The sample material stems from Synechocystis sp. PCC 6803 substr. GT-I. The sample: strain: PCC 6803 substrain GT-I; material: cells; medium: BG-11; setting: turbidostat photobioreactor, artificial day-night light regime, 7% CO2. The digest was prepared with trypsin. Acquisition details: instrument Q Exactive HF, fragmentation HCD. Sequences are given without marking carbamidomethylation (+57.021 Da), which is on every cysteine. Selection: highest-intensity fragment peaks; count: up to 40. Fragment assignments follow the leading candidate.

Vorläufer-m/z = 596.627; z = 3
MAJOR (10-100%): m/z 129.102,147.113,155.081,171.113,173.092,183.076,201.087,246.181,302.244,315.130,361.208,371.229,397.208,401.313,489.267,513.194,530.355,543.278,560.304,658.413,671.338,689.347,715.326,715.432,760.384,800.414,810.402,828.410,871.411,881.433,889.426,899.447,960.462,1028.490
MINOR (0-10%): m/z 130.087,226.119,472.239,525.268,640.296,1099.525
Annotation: 129.102: y1-H2O, 130.087: y1-NH3, 147.113: y1, 171.113: int. GL, 173.092: int. AE-CO, 183.076: int. AE-H2O, 201.087: int. AE, 246.181: y2, 315.130: int. AQD, 361.208: y3, 472.239: y4-NH3, 489.267: y4, 525.268: b5-H2O, 543.278: b5, 560.304: y5, 640.296: b6-H2O, 671.338: y6-H2O, 689.347: y6, 715.326: b7, 760.384: y7, 800.414: a8, 810.402: b8-H2O, 828.410: b8, 871.411: y8-H2O, 881.433: b9-H2O, 889.426: y8, 899.447: b9, 960.462: y9, 1028.490: b10, 1099.525: b11
Top candidate: KGDEIN[Deamidated]GLAEAEAQDVK [probable, 95%]
Modifications: deamidation on N6 | Bond coverage: 11 of 16 | Protein match: Phosphoribosylamine--glycine ligase (purD, P74232) | Protein positions: 343-359